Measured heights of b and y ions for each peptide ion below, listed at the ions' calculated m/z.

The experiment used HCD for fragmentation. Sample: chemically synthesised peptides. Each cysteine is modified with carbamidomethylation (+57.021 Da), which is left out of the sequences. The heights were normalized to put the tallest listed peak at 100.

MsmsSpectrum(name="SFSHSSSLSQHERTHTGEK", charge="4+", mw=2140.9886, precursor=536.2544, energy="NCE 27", mz_values=np.array([636.637,655.316,547.771,842.406,561.940,607.626,665.968,235.108,685.659,147.113,720.295,437.213,711.858,755.374,611.800,459.199,479.241,460.709,920.411,833.379,365.516,322.140]), intensity_values=np.array([100,52,36,23,22,21,19,16,13,12,12,11,11,10,8,8,8,7,7,7,7,6]), annotation=["y17+++","y11++","y9++","y15++","y15+++","y16+++","b18+++","b2","y18+++","y1","b7","y11+++","y12++","y13++","y10++","b4","y8++","b9++","b9","b8","y9+++","b3"])

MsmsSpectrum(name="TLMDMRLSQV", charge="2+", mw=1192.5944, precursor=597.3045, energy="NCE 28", mz_values=np.array([979.470,215.139,848.429,733.403,948.464,1076.523,602.362,748.348,861.432,246.145,1092.554,490.239,118.086,461.206,333.177,346.180,538.765,546.781,446.261]), intensity_values=np.array([100,44,34,22,8,5,5,4,4,3,3,2,2,2,2,2,1,1,1]), annotation=["y8","b2","y7","y6","b8","b9","y5","b6","b7","y2","y9","y8++","y1","b4","y3","b3","b9++","y9++","y4"])

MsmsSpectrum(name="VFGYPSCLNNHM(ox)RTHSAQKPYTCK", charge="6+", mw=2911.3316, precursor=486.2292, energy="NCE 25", mz_values=np.array([467.229,668.307,304.166,247.144,334.657,663.644,564.282,701.339,587.615,541.769,571.254,816.044,625.630,754.682,783.693,541.929,408.191,147.113,307.143,398.705]), intensity_values=np.array([100,87,79,74,68,45,37,34,29,16,15,14,14,13,12,12,12,10,9,9]), annotation=["b4","y5","b3","b2","y5++","y16+++","b5","y17+++","y14+++","y9++","y4","y20+++","y15+++","y18+++","y19+++","y13+++","y3","y1","y2","y6++"])

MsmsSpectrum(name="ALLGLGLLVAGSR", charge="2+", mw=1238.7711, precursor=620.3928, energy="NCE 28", mz_values=np.array([772.468,942.573,602.362,355.234,185.128,489.278,390.210,528.332,1055.657,715.446,885.552,319.172,468.318,638.424,525.340,298.213,751.508,262.151,850.576,443.279,921.613,175.119,471.790,584.874]), intensity_values=np.array([100,63,37,32,30,30,23,23,21,19,18,15,13,10,9,9,4,3,2,2,2,2,1,1]), annotation=["y8","y10","y6","b4","b2","y5","y4","y11++","y11","y7","y9","y3","b5","b7","b6","b3","b8","y2","b9","y9++","b10","y1","y10++","y12++"])

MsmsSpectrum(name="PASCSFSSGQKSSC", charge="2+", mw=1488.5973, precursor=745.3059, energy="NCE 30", mz_values=np.array([169.097,179.048,840.352,1321.515,481.208,256.129,1074.452,987.420,666.288,266.081,1234.483,753.320,416.160,1392.552,1009.404,612.769,656.285,353.113,503.192,650.260,824.324]), intensity_values=np.array([100,68,65,62,60,54,48,37,36,30,29,29,28,27,22,16,13,13,11,11,9]), annotation=["b2","y1","y8","y12","y4","b3","y10","y9","y6","y2","y11","y7","b4","y13","b10","b12++","b13++","y3","b5","b6","b8"])

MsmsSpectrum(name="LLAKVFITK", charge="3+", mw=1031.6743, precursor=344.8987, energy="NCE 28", mz_values=np.array([607.381,248.160,508.313,403.760,735.476,368.242,147.113,460.302,806.513,361.245,227.175,672.444,525.376]), intensity_values=np.array([100,61,55,51,46,35,34,32,27,25,10,9,3]), annotation=["y5","y2","y4","y7++","y6","y6++","y1","y8++","y7","y3","b2","b6","b5"])

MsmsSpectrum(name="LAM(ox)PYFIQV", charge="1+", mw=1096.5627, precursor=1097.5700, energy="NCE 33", mz_values=np.array([332.164,739.348,185.128,766.413,246.145,359.229,852.432,429.217,506.297]), intensity_values=np.array([100,34,33,31,21,12,12,7,3]), annotation=["b3","b6","b2","y6","y2","y3","b7","b4","y4"])